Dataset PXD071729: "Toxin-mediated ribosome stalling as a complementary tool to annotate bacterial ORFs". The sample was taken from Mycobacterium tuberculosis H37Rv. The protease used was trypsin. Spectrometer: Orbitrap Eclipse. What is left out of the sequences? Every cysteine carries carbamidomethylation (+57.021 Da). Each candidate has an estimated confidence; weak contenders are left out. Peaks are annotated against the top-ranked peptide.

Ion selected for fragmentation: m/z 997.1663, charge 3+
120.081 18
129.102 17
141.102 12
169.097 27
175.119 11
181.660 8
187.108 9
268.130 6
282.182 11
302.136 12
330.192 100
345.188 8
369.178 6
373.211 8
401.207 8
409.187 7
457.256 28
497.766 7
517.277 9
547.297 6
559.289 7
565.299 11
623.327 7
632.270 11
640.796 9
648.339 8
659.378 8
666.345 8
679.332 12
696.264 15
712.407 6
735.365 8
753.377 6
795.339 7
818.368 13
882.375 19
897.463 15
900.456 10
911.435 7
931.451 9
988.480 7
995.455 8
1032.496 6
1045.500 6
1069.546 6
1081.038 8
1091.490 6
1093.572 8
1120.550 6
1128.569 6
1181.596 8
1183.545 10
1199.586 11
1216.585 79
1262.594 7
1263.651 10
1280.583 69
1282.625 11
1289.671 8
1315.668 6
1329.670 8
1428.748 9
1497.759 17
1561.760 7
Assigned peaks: y1+ (175.12) | y3+ (409.19) | y6+ (696.26) | y7+ (795.34) | y8+ (882.38) | y9+ (995.46) | y11+ (1183.55) | y12+ (1280.58) | y12++ (640.80) | y15+ (1561.76) | b2+ (187.11) | b3+ (302.14) | b4+ (401.21) | b9+ (897.46) | b10++ (497.77) | b11+ (1093.57) | b11++ (547.30) | b14+ (1428.75) | y3-CH4SO+ (345.19) | y8-CH4SO+ (818.37) | y9-CH4SO+ (931.45) | y10-CH4SO+ (1032.50) | y12-CH4SO+ (1216.59) | y12-NH3++ (632.27) | y13-CH4SO+ (1329.67) | y15-CH4SO+ (1497.76) | b2-H2O+ (169.10) | b13-H2O+ (1263.65) | b26-NH3++ (1282.63) | a4+ (373.21) | int. PAL (282.18) | int. PPSS (369.18) | int. PPSSPV (565.30) | imm(F) (120.08)
Ranking:
* VSDVKPPSSPVTSFPALPSTLSVGDDSM[+15.9949]R: very high, 99%
PTMs: oxidation on M28; Molecular formula: C129H209N33O46S; Monoisotopic mass: 2988.4750 Da; Error: +0.7 ppm; Cleavages seen: 15 of 28; Organism: Mycobacterium tuberculosis; Residues whose order the peaks leave open: V1-S2, K5-S9, T12-F14, P15-L17, S19-T20, G24-D26, S27-M28